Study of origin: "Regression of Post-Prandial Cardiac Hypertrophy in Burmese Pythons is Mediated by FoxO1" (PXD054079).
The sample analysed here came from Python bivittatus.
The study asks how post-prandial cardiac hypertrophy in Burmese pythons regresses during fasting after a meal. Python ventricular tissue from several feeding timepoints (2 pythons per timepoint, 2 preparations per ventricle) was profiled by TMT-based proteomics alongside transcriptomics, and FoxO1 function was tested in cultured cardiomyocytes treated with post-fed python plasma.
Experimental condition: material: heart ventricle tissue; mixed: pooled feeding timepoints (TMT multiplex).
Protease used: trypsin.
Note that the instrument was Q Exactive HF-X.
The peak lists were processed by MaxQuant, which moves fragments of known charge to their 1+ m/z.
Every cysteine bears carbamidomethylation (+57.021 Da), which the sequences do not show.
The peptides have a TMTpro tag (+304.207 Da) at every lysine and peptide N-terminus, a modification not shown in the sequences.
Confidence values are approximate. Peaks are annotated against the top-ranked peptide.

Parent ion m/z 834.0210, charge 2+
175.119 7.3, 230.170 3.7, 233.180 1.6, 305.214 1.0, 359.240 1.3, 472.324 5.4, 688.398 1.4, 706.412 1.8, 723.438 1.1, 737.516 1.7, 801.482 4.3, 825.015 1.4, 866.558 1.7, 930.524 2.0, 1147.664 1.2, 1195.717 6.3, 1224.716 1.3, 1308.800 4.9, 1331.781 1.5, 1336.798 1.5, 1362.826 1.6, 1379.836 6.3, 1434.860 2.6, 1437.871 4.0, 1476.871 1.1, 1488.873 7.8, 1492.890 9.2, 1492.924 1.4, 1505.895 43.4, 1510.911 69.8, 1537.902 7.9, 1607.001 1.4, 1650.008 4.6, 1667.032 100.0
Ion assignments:
175.119  y1
359.240  y3
472.324  y4
688.398  y6
801.482  y7
930.524  y8
737.516  b1
866.558  b2
1195.717  b5
1308.800  b6
1379.836  b7
1492.924  b8
825.015  p-H2O 2+
1667.032  p
305.214  intact tag
Suggested sequence: KELSEIALR
ID confidence: 90%
Chemical formula: C62[13C]14H133N15[15N]4O21
Theoretical neutral mass: 1666.0275 Da
Precursor mass error: -0.0 ppm
Share of listed intensity explained: 47%
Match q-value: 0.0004
From protein: Fructose-bisphosphate aldolase (ALDOA, A0A9F2MXU9)
Position in protein: 14-22
Taxon: Python bivittatus